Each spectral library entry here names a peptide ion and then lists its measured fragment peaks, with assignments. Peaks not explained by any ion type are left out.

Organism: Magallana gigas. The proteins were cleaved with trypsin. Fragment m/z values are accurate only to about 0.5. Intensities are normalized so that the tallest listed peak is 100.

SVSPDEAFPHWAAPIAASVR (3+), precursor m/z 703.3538
612.60 (44) y17 3+,
616.40 (3) y6,
638.70 (10) y12 2+,
641.63 (99) y18 3+,
686.12 (14) b7,
687.15 (3) b7 isotope,
713.42 (6) y7,
714.50 (3) y7 isotope,
784.44 (6) y8,
855.57 (4) y9,
856.45 (2) y9 isotope,
918.17 (51) y17 2+ or b18 2+,
961.74 (100) y18 2+
Chance of being right: 99%

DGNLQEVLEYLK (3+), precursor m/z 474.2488
287.21 (5) b3,
333.43 (31) y5 2+,
378.82 (40) b7 2+,
382.64 (13) y6 2+,
400.29 (9) b4,
423.33 (11) y3,
426.41 (10) b8-H2O 2+,
435.19 (24) b8 2+,
447.25 (11) y7 2+,
511.34 (12) y8 2+ or b5-NH3,
528.20 (9) b5,
529.32 (4) b5 isotope,
552.26 (52) y4,
553.27 (10) y4 isotope,
638.00 (11) b11 2+,
657.28 (50) b6,
658.28 (11) b6 isotope,
665.41 (100) y5,
666.41 (23) y5 isotope,
756.32 (24) b7,
757.34 (8) b7 isotope,
764.46 (10) y6,
893.54 (6) y7
Chance of being right: 99%

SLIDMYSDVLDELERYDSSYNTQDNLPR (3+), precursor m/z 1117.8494
429.32 (15) b4,
499.31 (25) y4,
705.42 (15) b6-H2O or y12 2+,
843.53 (39) y7,
864.85 (35) y14 2+,
957.49 (48) y8,
958.60 (24) y8 isotope,
1072.99 (19) b18 2+,
1108.28 (60) y18 2+,
1207.60 (21) y10,
1294.70 (22) y11,
1295.60 (19) y11 isotope,
1315.02 (39) y22 2+,
1396.46 (81) y23 2+,
1409.59 (15) y12,
1462.25 (35) y24 2+,
1519.86 (100) y25 2+
Chance of being right: 99%

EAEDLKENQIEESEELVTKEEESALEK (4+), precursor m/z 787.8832
582.41 (7) y10 2+,
676.41 (8) y6,
805.50 (11) y7,
817.74 (9) y14 2+,
861.15 (29) y15 2+,
887.52 (9) b15 2+,
912.54 (8) b8-NH3,
934.56 (11) y8,
990.19 (100) y17 2+,
993.53 (16) b17 2+,
1039.44 (15) b9-H2O,
1040.51 (11) b9-H2O isotope,
1046.77 (30) y18 2+,
1163.63 (7) y10
Chance of being right: 90%

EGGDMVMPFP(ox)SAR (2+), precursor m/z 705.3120
341.23 (7) b4-H2O,
359.27 (3) b4,
446.33 (21) y4,
447.32 (4) y4 isotope,
472.21 (18) b5-H2O,
473.21 (3) b5-H2O isotope,
490.17 (7) b5,
571.22 (40) b6-H2O,
572.25 (10) b6-H2O isotope,
589.28 (27) b6,
590.31 (5) b6 isotope,
690.42 (100) y6,
691.43 (30) y6 isotope,
696.38 (9) precursor-H2O 2+,
720.33 (17) b7,
721.33 (4) b7 isotope,
821.47 (81) y7,
822.46 (25) y7 isotope,
920.52 (15) y8,
921.53 (8) y8 isotope,
946.41 (4) b9-H2O,
964.41 (10) b9,
965.42 (7) b9 isotope,
1049.51 (13) a10
Chance of being right: 98%